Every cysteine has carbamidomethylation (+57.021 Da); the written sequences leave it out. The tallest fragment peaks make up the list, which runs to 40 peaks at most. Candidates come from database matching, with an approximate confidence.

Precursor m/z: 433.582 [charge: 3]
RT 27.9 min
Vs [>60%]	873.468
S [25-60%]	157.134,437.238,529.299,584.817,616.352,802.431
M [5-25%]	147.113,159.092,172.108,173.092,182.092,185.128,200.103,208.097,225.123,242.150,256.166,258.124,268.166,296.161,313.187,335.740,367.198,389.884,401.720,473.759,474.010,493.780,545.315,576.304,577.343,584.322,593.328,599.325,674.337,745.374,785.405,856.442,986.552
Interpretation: IQAIAWARNQK 99%
Cleavages seen: 8 of 10
Taxon: Homo sapiens
Measured neutral mass: 1297.724 Da
Order not shown by the fragments: R8-Q10
Fragment annotation:
| m/z | ion |
|---|---|
| 147.11 | y1 |
| 545.32 | y4 |
| 616.35 | y5 |
| 802.43 | y6 |
| 401.72 | y6^2 |
| 873.47 | y7 |
| 437.24 | y7^2 |
| 986.55 | y8 |
| 493.78 | y8^2 |
| 529.30 | y9^2 |
| 593.33 | y10^2 |
| 242.15 | b2 |
| 313.19 | b3 |
| 599.33 | y5-NH3 |
| 785.41 | y6-NH3 |
| 856.44 | y7-NH3 |
| 584.82 | y10-NH3^2 |
| 225.12 | b2-NH3 |
| 296.16 | b3-NH3 |
| 157.13 | internal AI-CO |
| 172.11 | internal QA-CO |
| 185.13 | internal AI |
| 200.10 | internal QA |
| 256.17 | internal AIA |
| 258.12 | internal AW |
| 159.09 | imm(W) |

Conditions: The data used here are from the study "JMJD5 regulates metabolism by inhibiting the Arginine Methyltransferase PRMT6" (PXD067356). Species in the dataset: Homo sapiens and Mus musculus. Sample conditions: genotype: JMJD5 catalytically dead mutant. Proteins were cut into peptides with trypsin. Spectra were acquired by HCD fragmentation; the instrument was Orbitrap Fusion Lumos.